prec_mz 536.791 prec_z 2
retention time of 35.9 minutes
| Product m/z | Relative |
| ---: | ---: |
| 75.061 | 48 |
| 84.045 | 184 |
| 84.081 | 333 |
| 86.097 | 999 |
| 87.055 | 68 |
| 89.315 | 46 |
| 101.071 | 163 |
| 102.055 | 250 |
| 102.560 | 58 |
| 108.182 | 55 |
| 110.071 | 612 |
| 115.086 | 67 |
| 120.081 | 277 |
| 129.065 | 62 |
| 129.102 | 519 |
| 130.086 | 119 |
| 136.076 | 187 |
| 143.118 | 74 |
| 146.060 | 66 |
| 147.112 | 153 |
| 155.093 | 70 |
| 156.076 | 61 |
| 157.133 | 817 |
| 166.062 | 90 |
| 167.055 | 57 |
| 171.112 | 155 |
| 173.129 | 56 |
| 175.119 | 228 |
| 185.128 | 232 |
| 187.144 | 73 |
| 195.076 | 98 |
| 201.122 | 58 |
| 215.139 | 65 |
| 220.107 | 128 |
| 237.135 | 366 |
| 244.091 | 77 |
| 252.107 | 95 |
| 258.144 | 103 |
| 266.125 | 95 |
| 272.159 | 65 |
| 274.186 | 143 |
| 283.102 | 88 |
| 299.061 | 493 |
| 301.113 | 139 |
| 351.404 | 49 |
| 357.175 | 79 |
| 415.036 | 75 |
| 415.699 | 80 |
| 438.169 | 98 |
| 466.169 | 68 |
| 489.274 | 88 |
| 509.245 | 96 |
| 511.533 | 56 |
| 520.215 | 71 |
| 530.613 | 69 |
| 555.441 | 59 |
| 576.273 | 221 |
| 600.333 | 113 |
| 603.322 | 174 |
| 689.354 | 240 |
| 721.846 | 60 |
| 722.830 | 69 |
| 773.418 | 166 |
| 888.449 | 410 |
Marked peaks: 175.119 y1 +R, 489.274 y4 +SNI, 603.322 y5 +N, 773.418 y7 +GL, 888.449 y8 +D, 185.128 b2 +AI, 357.175 b4 +DG, 157.133 a2, 272.159 a3, 86.097 imm(L/I), 87.055 imm(N)
Peptide call: AIDGLNSNIR
Match confidence: 99%
Also possible: none in contention
Modifications: none
Chemical formula: C44H77N15O16
Share of listed intensity explained: 32%
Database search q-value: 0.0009
Precursor neutral mass: 1071.567 Da
Residues the ladder does not order: A1-I2, S7-I9

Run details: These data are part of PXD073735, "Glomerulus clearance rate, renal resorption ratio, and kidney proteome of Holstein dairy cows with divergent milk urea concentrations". This sample is of Bos taurus origin. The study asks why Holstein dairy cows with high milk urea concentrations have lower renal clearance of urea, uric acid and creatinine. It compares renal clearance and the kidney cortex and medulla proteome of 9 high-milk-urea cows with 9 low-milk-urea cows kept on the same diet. Experimental condition: strain: German Holstein; material: kidney cortex and medulla; medium: total mixed ration, 15% crude protein. enzyme=trypsin. The peptides were measured on Q Exactive HF.